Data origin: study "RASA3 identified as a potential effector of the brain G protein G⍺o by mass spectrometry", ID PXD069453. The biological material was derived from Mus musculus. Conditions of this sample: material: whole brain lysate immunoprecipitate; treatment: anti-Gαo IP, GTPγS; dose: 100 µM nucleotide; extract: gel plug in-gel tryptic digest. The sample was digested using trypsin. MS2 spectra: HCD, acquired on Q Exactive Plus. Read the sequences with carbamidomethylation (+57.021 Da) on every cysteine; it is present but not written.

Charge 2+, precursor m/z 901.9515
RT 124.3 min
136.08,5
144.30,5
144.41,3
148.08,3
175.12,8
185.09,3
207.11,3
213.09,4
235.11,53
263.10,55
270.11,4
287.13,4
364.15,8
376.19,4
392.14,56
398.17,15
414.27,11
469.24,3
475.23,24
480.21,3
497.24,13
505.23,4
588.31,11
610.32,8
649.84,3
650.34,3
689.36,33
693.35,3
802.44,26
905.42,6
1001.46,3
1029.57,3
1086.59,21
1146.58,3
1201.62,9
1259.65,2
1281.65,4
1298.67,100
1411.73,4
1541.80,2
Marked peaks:
  136.08 imm Y
  175.12 y1
  185.09 PD-CO internal
  213.09 PD internal
  235.11 a2
  263.10 b2
  270.11 PDG internal
  287.13 y2-NH3
  364.15 a3
  392.14 b3
  398.17 PDGQ internal
  475.23 y4
  497.24 PDGQV internal
  505.23 b4
  588.31 y5
  610.32 PDGQVI internal
  649.84 y12^2+
  650.34 y12^2+ M+1
  689.36 y6
  802.44 y7
  1001.46 b9
  1029.57 y9
  1086.59 y10
  1201.62 y11
  1281.65 y12-NH3
  1298.67 y12
Possible peptides:
1. [Acetyl]-GYELPDGQVITIGNER, fairly high
Calculated monoisotopic mass: 1801.8846 Da
Mass error: +2.1 ppm
Intensity explained: 90%
Bond coverage: 11 of 15
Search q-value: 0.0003
From protein: Cytoskeletal beta-actin (Actb, O89054)
Location: 48-63